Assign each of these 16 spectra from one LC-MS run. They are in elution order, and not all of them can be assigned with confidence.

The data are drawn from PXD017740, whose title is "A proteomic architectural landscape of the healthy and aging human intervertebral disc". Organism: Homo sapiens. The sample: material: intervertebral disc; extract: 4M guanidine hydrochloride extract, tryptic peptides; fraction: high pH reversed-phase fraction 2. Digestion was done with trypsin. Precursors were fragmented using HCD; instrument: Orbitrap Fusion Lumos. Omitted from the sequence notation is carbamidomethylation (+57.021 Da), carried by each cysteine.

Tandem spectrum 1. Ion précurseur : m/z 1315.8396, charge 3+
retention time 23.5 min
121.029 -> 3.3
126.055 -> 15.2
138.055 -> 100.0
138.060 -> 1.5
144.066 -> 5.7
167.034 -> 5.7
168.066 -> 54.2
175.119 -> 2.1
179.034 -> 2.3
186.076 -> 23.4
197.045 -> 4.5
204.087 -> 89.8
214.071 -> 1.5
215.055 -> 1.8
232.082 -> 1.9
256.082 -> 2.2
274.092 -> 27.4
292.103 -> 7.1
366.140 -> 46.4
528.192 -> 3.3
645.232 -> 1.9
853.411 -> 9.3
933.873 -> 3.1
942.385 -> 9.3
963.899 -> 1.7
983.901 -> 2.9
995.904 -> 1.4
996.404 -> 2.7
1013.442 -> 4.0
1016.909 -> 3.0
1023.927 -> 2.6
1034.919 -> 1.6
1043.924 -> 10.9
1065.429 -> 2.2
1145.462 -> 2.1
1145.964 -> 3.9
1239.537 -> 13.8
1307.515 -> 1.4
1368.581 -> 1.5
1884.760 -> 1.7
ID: GPNCSEPECPGNCHLR carrying about 2061 Da of N-glycan of unsettled composition, taking the precursor as the M+1 isotope peak [0.90]
Labelled peaks: 138.055 -> ox HexNAc fragment, 144.066 -> ox HexNAc fragment, 168.066 -> ox HexNAc-2H2O, 175.119 -> y1, 186.076 -> ox HexNAc-H2O, 204.087 -> ox HexNAc, 366.140 -> ox HexHexNAc, 528.192 -> ox Hex2HexNAc, 645.232 -> b6, 853.411 -> y7, 942.385 -> Y0 2+, 1013.442 -> y8, 1043.924 -> Y1 2+, 1145.462 -> Y2 2+, 1145.964 -> Y2 2+ 13C, 1239.537 -> y10, 1307.515 -> Y4 2+, 1368.581 -> y11

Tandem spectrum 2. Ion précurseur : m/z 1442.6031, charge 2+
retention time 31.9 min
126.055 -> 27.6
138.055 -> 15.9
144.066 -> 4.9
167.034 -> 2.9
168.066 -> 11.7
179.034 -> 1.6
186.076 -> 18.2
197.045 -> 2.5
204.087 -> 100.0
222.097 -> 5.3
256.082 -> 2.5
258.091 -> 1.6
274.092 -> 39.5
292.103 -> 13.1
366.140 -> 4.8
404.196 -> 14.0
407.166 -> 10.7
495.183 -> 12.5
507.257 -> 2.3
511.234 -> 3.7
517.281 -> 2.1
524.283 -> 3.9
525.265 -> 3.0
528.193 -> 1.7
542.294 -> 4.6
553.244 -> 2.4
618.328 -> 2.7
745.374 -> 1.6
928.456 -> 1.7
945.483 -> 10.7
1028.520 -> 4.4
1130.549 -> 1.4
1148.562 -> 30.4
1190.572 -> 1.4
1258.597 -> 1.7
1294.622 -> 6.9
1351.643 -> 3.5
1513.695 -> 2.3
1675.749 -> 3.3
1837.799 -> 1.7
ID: GGN(+1938.71)VTLPCK [0.90]
Molecular formula: C114H190N18O65S
Matched intensity: 78%
Organism: Homo sapiens
Labelled peaks: 138.055 -> ox HexNAc fragment, 144.066 -> ox HexNAc fragment, 168.066 -> ox HexNAc-2H2O, 186.076 -> ox HexNAc-H2O, 204.087 -> ox HexNAc, 258.091 -> internal PC, 274.092 -> ox NeuAc-H2O, 292.103 -> ox NeuAc, 366.140 -> ox HexHexNAc, 404.196 -> y3, 517.281 -> y4, 524.283 -> b6-H2O, 525.265 -> b6-NH3, 528.193 -> ox Hex2HexNAc, 542.294 -> b6, 618.328 -> y5, 945.483 -> Y0, 1148.562 -> Y1, 1294.622 -> Y1+Fuc, 1351.643 -> Y2, 1513.695 -> Y3, 1675.749 -> Y4, 1837.799 -> Y5

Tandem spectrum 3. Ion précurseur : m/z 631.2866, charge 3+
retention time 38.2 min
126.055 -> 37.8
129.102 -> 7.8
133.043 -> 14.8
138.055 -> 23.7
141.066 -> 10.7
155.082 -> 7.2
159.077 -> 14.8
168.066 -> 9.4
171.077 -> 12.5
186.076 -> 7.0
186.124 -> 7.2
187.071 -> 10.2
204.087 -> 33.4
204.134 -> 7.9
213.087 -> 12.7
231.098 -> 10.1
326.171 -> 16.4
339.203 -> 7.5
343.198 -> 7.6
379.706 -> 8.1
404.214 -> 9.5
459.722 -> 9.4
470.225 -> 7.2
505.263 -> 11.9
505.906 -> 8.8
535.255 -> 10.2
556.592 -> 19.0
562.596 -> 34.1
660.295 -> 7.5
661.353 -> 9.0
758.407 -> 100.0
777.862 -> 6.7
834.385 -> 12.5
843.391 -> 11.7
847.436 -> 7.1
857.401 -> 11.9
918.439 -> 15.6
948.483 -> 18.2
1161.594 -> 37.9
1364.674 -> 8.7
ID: N(+730.26)VTAQICIDK [0.90]
Molecular formula: C76H130N16O37S
Matched intensity: 30%
Organism: Homo sapiens
Labelled peaks: 129.102 -> y1-H2O, 133.043 -> Imm-C(cam), 138.055 -> ox HexNAc fragment, 168.066 -> ox HexNAc-2H2O, 186.076 -> ox HexNAc-H2O, 186.124 -> a2, 204.087 -> ox HexNAc, 535.255 -> y4, 847.436 -> y7, 948.483 -> y8, 1161.594 -> Y0, 1364.674 -> Y1

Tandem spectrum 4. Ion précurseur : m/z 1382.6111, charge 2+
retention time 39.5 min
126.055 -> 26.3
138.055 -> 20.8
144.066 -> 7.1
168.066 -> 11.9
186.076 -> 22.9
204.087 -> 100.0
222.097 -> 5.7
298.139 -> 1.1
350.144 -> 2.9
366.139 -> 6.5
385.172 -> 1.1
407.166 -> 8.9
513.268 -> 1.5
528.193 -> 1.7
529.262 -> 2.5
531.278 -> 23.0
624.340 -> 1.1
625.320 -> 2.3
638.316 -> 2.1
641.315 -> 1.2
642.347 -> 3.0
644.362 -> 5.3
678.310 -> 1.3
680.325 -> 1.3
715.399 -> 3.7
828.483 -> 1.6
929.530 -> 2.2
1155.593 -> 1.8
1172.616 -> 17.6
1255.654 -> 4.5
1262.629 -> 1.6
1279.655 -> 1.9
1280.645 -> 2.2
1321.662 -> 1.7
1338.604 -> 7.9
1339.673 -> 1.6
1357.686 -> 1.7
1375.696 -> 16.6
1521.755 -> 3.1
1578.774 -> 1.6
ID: NETLALPAESK carrying about 1591 Da of N-glycan of unsettled composition, taking the precursor as the M+1 isotope peak [0.90]
Labelled peaks: 138.055 -> ox HexNAc fragment, 144.066 -> ox HexNAc fragment, 168.066 -> ox HexNAc-2H2O, 186.076 -> ox HexNAc-H2O, 204.087 -> ox HexNAc, 298.139 -> internal PAE, 366.139 -> ox HexHexNAc, 385.172 -> internal PAES, 513.268 -> y5-H2O, 528.193 -> ox Hex2HexNAc, 529.262 -> b5, 531.278 -> y5, 624.340 -> b6-H2O, 625.320 -> b6-NH3, 642.347 -> b6, 644.362 -> y6, 715.399 -> y7, 828.483 -> y8, 929.530 -> y9, 1172.616 -> Y0, 1375.696 -> Y1, 1521.755 -> Y1+Fuc, 1578.774 -> Y2

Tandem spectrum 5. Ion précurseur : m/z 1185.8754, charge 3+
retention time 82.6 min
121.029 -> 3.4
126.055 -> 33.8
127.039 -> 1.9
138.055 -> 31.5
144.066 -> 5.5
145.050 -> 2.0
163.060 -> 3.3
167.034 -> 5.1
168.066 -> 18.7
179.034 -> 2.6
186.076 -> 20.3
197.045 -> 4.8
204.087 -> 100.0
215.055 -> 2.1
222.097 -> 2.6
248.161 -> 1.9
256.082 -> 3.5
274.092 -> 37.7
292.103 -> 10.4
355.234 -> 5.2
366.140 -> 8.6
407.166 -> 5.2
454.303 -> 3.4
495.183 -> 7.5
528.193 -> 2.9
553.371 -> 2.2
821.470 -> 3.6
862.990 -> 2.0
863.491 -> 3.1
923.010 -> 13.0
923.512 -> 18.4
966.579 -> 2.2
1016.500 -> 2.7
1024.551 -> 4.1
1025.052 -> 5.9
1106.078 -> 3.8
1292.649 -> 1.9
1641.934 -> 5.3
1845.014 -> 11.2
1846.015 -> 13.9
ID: LLQVVYLHSNN(+1913.68)ITK [0.90]
Molecular formula: C148H243N25O74
Matched intensity: 78%
Organism: Homo sapiens
Labelled peaks: 138.055 -> ox HexNAc fragment, 144.066 -> ox HexNAc fragment, 168.066 -> ox HexNAc-2H2O, 186.076 -> ox HexNAc-H2O, 204.087 -> ox HexNAc, 248.161 -> y2, 274.092 -> ox NeuAc-H2O, 292.103 -> ox NeuAc, 355.234 -> b3, 366.140 -> ox HexHexNAc, 454.303 -> b4, 528.193 -> ox Hex2HexNAc, 553.371 -> b5, 821.470 -> Y0 2+, 923.010 -> Y1 2+, 923.512 -> Y1 2+ 13C, 966.579 -> b8, 1024.551 -> Y2 2+, 1025.052 -> Y2 2+ 13C, 1641.934 -> Y0, 1845.014 -> Y1, 1846.015 -> Y1 13C

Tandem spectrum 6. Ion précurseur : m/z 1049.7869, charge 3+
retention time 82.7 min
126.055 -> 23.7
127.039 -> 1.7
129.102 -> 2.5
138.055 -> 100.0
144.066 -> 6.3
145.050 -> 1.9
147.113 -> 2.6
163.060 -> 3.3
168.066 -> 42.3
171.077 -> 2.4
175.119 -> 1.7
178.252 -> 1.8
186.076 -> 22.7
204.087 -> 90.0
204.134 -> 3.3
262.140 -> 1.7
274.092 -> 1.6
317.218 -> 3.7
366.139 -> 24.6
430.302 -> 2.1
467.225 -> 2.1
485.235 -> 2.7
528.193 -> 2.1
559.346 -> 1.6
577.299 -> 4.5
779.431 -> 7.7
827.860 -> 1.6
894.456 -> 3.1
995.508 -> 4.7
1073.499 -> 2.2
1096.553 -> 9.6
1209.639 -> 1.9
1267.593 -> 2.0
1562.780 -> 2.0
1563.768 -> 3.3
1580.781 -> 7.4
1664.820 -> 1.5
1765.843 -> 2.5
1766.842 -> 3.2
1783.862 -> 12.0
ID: EAGNITTDGYEILGK carrying about 1566 Da of N-glycan of unsettled composition, taking the precursor as the M+1 isotope peak [0.90]
Labelled peaks: 129.102 -> y1-H2O, 138.055 -> ox HexNAc fragment, 144.066 -> ox HexNAc fragment, 147.113 -> y1, 168.066 -> ox HexNAc-2H2O, 186.076 -> ox HexNAc-H2O, 204.087 -> ox HexNAc, 204.134 -> y2, 317.218 -> y3, 366.139 -> ox HexHexNAc, 430.302 -> y4, 467.225 -> b5-H2O, 485.235 -> b5, 528.193 -> ox Hex2HexNAc, 559.346 -> y5, 779.431 -> y7, 894.456 -> y8, 995.508 -> y9, 1096.553 -> y10, 1209.639 -> y11, 1580.781 -> Y0, 1783.862 -> Y1

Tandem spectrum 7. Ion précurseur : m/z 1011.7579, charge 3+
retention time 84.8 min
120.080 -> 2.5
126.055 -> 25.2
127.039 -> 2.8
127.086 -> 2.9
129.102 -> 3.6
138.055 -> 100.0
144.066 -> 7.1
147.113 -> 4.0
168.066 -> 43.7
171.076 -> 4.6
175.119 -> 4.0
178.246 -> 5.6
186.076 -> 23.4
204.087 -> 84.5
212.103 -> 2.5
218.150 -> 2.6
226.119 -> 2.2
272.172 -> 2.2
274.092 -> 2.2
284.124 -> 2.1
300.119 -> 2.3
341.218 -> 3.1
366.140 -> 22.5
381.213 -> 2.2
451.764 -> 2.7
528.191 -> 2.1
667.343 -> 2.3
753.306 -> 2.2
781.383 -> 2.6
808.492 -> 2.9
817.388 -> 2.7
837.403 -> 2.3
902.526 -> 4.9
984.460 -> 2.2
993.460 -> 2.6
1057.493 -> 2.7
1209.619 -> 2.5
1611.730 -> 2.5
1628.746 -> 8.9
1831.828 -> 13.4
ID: VDLEDFENNTAYAK carrying about 1404 Da of N-glycan of unsettled composition, taking the precursor as the M+1 isotope peak [0.90]
Labelled peaks: 120.080 -> Imm-F, 129.102 -> y1-H2O, 138.055 -> ox HexNAc fragment, 144.066 -> ox HexNAc fragment, 147.113 -> y1, 168.066 -> ox HexNAc-2H2O, 186.076 -> ox HexNAc-H2O, 204.087 -> ox HexNAc, 218.150 -> y2, 366.140 -> ox HexHexNAc, 381.213 -> y3, 528.191 -> ox Hex2HexNAc, 667.343 -> y6, 781.383 -> y7, 1057.493 -> y9, 1628.746 -> Y0, 1831.828 -> Y1

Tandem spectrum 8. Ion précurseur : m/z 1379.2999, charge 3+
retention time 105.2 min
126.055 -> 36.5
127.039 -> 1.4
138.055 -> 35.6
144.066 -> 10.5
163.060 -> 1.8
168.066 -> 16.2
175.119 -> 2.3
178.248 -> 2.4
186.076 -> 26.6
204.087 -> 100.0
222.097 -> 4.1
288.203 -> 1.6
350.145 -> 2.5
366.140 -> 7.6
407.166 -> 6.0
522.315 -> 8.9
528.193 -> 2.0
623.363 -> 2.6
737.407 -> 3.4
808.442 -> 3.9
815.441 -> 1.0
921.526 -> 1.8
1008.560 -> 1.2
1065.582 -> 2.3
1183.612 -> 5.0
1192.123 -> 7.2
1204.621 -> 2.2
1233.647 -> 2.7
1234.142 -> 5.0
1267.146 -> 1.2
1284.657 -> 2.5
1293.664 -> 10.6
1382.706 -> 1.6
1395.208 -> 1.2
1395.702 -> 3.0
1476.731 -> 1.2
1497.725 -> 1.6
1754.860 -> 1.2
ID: LGLSFNSISAVDNGSLANTPHLR, glycosylated (about 1753 Da of glycan, composition uncertain) [0.90]
Labelled peaks: 138.055 -> ox HexNAc fragment, 144.066 -> ox HexNAc fragment, 168.066 -> ox HexNAc-2H2O, 175.119 -> y1, 186.076 -> ox HexNAc-H2O, 204.087 -> ox HexNAc, 288.203 -> y2, 366.140 -> ox HexHexNAc, 522.315 -> y4, 528.193 -> ox Hex2HexNAc, 623.363 -> y5, 737.407 -> y6, 808.442 -> y7, 921.526 -> y8, 1008.560 -> y9, 1065.582 -> y10, 1192.123 -> Y0 2+, 1204.621 -> b12, 1293.664 -> Y1 2+, 1395.208 -> Y2 2+, 1395.702 -> Y2 2+ 13C

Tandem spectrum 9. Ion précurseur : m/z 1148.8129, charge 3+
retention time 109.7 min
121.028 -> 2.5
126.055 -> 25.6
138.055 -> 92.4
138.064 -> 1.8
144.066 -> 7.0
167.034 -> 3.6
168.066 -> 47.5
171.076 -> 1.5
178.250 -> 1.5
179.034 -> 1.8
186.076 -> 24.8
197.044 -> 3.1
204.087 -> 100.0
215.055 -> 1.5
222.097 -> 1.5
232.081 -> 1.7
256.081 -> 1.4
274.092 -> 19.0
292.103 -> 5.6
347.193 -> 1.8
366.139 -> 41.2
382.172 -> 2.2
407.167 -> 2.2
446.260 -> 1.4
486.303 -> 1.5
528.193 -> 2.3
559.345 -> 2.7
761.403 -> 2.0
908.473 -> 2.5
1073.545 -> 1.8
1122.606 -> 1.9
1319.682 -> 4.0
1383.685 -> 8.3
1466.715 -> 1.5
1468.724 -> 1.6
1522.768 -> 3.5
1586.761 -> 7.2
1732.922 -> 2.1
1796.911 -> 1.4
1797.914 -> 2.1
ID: NM(+15.99)TLFSDLVAEK with an N-glycan of about 2061 Da, composition not settled [0.90]
Labelled peaks: 138.055 -> ox HexNAc fragment, 144.066 -> ox HexNAc fragment, 168.066 -> ox HexNAc-2H2O, 186.076 -> ox HexNAc-H2O, 204.087 -> ox HexNAc, 347.193 -> y3, 366.139 -> ox HexHexNAc, 446.260 -> y4, 528.193 -> ox Hex2HexNAc, 559.345 -> y5, 761.403 -> y7, 908.473 -> y8, 1122.606 -> y10, 1383.685 -> Y0, 1586.761 -> Y1

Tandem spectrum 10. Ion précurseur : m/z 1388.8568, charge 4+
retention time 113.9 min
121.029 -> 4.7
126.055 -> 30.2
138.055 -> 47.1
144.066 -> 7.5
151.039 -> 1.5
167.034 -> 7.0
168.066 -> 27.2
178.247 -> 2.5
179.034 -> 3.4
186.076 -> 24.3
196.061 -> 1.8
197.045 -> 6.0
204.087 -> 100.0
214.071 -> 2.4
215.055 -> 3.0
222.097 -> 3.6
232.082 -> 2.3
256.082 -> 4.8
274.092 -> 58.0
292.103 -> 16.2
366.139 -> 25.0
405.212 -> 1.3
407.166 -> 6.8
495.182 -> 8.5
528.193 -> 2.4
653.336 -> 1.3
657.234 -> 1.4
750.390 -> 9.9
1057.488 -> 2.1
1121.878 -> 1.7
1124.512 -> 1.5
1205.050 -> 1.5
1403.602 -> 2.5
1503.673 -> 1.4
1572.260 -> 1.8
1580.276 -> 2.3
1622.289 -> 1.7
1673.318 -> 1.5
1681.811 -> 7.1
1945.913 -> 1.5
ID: no confident match

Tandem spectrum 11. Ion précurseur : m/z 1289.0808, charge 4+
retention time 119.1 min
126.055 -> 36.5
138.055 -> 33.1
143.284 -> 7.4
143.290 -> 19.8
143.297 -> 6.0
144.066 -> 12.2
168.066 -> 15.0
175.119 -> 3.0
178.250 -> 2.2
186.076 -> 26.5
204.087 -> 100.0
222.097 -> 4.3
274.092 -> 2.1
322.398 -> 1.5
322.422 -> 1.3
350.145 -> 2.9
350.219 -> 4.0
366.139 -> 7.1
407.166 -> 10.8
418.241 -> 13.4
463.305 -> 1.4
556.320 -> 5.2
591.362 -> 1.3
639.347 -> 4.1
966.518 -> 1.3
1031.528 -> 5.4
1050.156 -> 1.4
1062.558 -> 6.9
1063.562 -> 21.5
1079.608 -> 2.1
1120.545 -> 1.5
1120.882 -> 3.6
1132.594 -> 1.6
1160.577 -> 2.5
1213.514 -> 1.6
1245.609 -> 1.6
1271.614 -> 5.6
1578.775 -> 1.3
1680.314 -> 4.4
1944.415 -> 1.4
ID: VIHLQFNNIASITDDTFCKANDTSYIR plus an N-glycan near 1997 Da; its composition is open [0.90]
Labelled peaks: 138.055 -> ox HexNAc fragment, 144.066 -> ox HexNAc fragment, 168.066 -> ox HexNAc-2H2O, 175.119 -> y1, 186.076 -> ox HexNAc-H2O, 204.087 -> ox HexNAc, 350.219 -> b3, 366.139 -> ox HexHexNAc, 463.305 -> b4, 591.362 -> b5, 639.347 -> y5, 966.518 -> b8, 1079.608 -> b9, 1120.545 -> Y1 3+, 1120.882 -> Y1 3+ 13C, 1578.775 -> Y0 2+, 1680.314 -> Y1 2+

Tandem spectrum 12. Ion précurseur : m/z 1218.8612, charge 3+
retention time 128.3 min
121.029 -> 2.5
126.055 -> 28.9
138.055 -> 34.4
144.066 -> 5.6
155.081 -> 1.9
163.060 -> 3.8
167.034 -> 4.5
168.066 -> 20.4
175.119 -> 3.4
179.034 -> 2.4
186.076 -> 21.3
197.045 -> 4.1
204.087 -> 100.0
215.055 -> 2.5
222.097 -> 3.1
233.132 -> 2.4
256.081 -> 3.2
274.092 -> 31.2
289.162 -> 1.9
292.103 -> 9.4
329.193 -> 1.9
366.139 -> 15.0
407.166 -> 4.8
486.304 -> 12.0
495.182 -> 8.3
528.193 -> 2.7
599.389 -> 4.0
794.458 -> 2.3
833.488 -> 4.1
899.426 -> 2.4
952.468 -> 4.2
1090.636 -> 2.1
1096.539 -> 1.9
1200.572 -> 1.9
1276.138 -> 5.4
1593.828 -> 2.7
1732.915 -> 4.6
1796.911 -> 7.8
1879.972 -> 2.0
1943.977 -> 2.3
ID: M(+15.99)IEN(+2059.73)GSLSFLPTLR at M+1 [0.90]
Molecular formula: C149H245N23O79S
Matched intensity: 73%
Organism: Homo sapiens
Labelled peaks: 138.055 -> ox HexNAc fragment, 144.066 -> ox HexNAc fragment, 168.066 -> ox HexNAc-2H2O, 175.119 -> y1, 186.076 -> ox HexNAc-H2O, 204.087 -> ox HexNAc, 233.132 -> a2, 274.092 -> ox NeuAc-H2O, 292.103 -> ox NeuAc, 366.139 -> ox HexHexNAc, 486.304 -> y4, 528.193 -> ox Hex2HexNAc, 599.389 -> y5, 833.488 -> y7, 1090.636 -> y10, 1593.828 -> Y0, 1796.911 -> Y1

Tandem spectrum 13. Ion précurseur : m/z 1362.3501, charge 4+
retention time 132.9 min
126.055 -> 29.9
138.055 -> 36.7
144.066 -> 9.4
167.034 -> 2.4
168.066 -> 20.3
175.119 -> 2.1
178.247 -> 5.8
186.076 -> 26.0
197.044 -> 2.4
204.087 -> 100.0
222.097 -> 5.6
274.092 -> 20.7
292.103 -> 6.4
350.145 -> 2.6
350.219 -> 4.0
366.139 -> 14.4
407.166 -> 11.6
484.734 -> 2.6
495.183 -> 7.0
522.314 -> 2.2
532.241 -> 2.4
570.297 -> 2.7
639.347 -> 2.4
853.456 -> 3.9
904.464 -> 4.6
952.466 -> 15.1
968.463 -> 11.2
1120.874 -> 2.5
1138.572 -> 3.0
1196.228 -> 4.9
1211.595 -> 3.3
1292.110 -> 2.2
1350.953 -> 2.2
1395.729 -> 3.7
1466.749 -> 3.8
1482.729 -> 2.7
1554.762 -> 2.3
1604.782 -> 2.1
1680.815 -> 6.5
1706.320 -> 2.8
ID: none found

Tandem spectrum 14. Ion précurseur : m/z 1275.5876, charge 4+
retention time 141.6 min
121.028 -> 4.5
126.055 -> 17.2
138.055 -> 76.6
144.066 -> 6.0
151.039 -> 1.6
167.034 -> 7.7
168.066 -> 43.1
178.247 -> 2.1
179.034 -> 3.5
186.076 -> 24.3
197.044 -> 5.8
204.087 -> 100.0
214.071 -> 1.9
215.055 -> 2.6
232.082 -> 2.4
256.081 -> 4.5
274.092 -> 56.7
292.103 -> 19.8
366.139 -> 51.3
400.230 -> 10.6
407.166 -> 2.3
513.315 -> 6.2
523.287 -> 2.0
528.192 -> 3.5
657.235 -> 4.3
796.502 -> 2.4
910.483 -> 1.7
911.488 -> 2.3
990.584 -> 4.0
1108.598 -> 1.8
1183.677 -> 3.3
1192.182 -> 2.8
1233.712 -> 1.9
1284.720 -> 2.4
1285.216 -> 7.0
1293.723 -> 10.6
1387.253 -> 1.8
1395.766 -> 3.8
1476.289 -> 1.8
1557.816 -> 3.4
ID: unknown

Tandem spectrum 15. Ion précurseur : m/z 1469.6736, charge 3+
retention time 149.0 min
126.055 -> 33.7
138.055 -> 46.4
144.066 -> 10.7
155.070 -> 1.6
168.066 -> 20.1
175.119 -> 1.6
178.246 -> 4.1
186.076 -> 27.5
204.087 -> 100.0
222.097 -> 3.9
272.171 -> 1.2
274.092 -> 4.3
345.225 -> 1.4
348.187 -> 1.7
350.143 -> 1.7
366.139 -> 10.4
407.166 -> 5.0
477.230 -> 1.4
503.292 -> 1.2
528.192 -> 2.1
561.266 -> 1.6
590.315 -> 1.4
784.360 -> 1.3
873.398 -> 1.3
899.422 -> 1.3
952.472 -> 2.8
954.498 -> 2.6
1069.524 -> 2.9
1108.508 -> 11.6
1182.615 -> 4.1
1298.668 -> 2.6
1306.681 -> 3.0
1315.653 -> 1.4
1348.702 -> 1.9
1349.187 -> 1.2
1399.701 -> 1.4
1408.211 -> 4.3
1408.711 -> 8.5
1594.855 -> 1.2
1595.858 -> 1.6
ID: AFENVTDLQWLILDHNLLENSK with an N-glycan of about 1794 Da, composition not settled, taking the precursor as the M+1 isotope peak [0.90]
Labelled peaks: 138.055 -> ox HexNAc fragment, 144.066 -> ox HexNAc fragment, 168.066 -> ox HexNAc-2H2O, 186.076 -> ox HexNAc-H2O, 204.087 -> ox HexNAc, 348.187 -> y3, 366.139 -> ox HexHexNAc, 477.230 -> y4, 528.192 -> ox Hex2HexNAc, 561.266 -> b5, 590.315 -> y5, 873.398 -> b8-NH3, 954.498 -> y8, 1069.524 -> y9, 1182.615 -> y10, 1306.681 -> Y0 2+, 1408.211 -> Y1 2+, 1408.711 -> Y1 2+ 13C, 1594.855 -> y13, 1595.858 -> y13 13C

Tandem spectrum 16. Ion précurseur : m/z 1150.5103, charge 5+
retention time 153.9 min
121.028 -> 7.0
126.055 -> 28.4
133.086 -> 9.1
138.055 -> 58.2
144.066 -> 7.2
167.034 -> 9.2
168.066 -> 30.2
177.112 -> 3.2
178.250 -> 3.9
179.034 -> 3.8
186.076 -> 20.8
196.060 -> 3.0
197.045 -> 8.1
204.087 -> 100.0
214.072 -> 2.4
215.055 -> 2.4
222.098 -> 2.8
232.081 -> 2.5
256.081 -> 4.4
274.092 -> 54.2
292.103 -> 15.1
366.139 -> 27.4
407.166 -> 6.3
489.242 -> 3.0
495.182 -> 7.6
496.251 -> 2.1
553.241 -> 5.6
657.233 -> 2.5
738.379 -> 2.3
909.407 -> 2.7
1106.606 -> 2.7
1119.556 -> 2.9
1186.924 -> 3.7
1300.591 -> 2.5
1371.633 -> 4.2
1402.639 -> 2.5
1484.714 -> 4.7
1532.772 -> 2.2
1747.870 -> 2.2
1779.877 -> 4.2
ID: unknown